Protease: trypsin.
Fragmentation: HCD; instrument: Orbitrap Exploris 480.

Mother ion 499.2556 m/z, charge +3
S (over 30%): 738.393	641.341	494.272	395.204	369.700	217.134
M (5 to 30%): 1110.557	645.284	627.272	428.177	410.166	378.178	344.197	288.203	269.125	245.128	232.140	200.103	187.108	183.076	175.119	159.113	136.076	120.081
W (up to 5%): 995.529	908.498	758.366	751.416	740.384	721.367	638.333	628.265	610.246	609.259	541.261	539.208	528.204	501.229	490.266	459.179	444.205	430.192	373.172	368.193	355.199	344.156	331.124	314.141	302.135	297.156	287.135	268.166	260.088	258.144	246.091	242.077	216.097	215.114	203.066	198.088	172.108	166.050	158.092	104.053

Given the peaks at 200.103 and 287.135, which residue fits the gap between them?
The gap amounts to 87.032; the matching residue is serine (S) at residue mass 87.032.

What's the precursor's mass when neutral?
Evaluating 3 × (m/z − 1.00728) gives 1494.745 Da.

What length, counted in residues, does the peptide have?
The peptide is 14 residues long.

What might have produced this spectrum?
#1 AQSVDSGLPFVYGR | 99%

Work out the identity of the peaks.
y6 738.393
y6(2+) 369.700
y4 494.272
y5 641.341
PF-28 internal 217.134
y3 395.204
PF internal 245.128
b2 200.103
SV-28 internal 159.113
immonium F 120.081
y1 175.119
b2-17 183.076
b7 645.284
y2 232.140
PFV internal 344.197
b7-18 627.272
y10 1110.557
SV internal 187.108
y3-17 378.178
b3-18 269.125
immonium Y 136.076
DSG internal 260.088
DSGL internal 373.172
DSG-18 internal 242.077
b3 287.135
SVD internal 302.135
b4-18 368.193
QS internal 216.097
y1-17 158.092
y6-17 721.367
y9 995.529
SGL internal 258.144
b8 758.366
y2-17 215.114
GLP internal 268.166
QSVD internal 430.192
QS-18 internal 198.088
b5 501.229
y8 908.498
DS internal 203.066
a2 172.108
SGLP internal 355.199